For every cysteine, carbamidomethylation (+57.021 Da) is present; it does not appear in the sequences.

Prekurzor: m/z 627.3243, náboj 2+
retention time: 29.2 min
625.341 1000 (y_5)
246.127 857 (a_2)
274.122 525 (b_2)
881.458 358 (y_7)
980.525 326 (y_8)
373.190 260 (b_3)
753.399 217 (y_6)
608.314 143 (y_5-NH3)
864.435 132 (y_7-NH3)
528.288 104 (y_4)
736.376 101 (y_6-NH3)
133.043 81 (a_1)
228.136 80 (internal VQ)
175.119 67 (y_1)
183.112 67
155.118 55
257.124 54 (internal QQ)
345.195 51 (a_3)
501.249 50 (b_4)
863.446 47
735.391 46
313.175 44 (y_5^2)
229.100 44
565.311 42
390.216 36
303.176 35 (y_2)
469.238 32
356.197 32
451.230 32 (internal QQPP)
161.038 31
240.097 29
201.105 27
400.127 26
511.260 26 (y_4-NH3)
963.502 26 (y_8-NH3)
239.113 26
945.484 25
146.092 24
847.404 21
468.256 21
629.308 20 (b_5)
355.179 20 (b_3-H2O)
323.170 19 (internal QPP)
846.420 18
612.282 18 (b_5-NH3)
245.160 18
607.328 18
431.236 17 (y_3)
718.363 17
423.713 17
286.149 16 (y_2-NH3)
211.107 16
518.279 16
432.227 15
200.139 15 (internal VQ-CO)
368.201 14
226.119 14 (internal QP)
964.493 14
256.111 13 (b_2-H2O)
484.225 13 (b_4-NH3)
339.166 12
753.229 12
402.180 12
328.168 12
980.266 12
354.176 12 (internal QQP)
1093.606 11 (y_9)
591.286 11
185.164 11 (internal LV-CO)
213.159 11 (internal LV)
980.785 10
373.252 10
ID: CLVQQPPQQR [firm, 99%]
Modified residues: only the fixed ones
Chemical formula: C52H88N18O16S
Bonds covered: 9 of 9
Protein: Probable cytosol aminopeptidase (pepA, Q1LJJ6)
Protein's organism: Cupriavidus metallidurans
Peptide ends: one end was not made by the enzyme

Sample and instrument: Taxonomy: Cupriavidus metallidurans CH34. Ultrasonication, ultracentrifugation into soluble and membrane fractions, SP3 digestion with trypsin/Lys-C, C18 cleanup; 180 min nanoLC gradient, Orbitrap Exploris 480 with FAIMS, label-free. Sample details: medium: Tris-buffered mineral salt medium with sodium gluconate. The enzyme used for digestion was trypsin. Fragmentation: HCD; instrument: Orbitrap Exploris 480.